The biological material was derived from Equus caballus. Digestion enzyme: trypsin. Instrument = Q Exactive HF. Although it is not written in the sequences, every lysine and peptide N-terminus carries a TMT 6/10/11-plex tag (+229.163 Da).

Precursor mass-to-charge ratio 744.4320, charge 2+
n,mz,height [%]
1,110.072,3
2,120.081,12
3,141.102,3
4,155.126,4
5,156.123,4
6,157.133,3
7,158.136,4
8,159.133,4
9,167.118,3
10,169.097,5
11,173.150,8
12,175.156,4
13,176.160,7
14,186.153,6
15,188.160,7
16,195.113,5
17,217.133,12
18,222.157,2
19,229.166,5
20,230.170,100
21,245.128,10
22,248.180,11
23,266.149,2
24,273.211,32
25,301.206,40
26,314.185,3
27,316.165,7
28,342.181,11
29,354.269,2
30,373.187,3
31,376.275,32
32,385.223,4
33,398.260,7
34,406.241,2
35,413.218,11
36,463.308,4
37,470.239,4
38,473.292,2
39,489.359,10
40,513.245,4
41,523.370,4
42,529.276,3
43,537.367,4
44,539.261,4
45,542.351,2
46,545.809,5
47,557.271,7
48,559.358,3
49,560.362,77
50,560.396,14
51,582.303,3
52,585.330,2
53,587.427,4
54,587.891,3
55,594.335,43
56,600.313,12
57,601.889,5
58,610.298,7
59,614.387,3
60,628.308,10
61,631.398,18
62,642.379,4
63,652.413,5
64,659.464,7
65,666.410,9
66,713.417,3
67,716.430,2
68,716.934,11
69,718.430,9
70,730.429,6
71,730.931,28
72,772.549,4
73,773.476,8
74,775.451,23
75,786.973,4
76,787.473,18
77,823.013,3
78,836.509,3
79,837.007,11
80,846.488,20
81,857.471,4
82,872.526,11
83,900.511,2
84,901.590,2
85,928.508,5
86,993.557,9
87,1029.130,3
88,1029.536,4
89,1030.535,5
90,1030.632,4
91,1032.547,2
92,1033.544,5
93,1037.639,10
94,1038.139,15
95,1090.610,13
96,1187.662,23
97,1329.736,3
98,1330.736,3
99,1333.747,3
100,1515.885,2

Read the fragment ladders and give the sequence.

The precursor's neutral mass is 1486.849 Da, given m/z 744.4320 and charge 2+.

y-ion series, C-terminus onward, starting at 19.018 (water plus a proton):
y1 376.275: +357.257 = K(+229.16)
y2 463.308: +87.033 = S
y3 560.362: +97.054 = P
y4 631.398: +71.036 = A
y5 718.430: +87.032 = S
y6 775.451: +57.021 = G
y7 846.488: +71.037 = A
y8 993.557: +147.069 = F
y9 1090.610: +97.053 = P
y10 1187.662: +97.052 = P
What is left from the last y ion to MH+: 300.19 = A with the terminal +229.16

b ladder as read from the N-terminus, with a proton (1.007) as the base:
b1 301.206: +300.199 = A with the terminal +229.16
b2 398.260: +97.054 = P
b4 642.379: +244.119 = perhaps F + P, or L/I + M (order unknown)
b5 713.417: +71.038 = A
b7 857.471: +144.054 = perhaps G + S (order unknown)
b8 928.508: +71.037 = A
Mass difference, last b ion to MH+ minus H2O: 541.34 = a gap that this step does not resolve

Match = APPFAGSAPSK, mass (calc.) = 1486.855 Da.

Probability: 99%
Labelled peaks: immonium F = 120.081, int(AP-28) = 141.102, int(PP-28) = 167.118, int(AP) = 169.097, int(PP) = 195.113, int(PF-28) = 217.133, intact tag = 230.170, int(PF) = 245.128, a1 = 273.211, b1 = 301.206, int(PFA) = 316.165, int(PPF) = 342.181, int(PFAG) = 373.187, y1 = 376.275, b2 = 398.260, int(PPFA) = 413.218, y2 = 463.308, int(PPFAG) = 470.239, y3-18 = 542.351, y9^2+ = 545.809, int(PPFAGS) = 557.271, y3 = 560.362, y10-18^2+ = 585.330, y10^2+ = 594.335, a4 = 614.387, y4 = 631.398, b4 = 642.379, b5 = 713.417, y5 = 718.430, y6 = 775.451, y7 = 846.488, b7 = 857.471, a8 = 900.511, b8 = 928.508, y8 = 993.557, y9 = 1090.610, y10 = 1187.662
Likely also present: KKEEEELVALK (3+, m/z 744.80): y2 = 489.359, y3 = 560.396, y4 = 659.464, y5 = 772.549, y6 = 901.590, y7 = 1030.632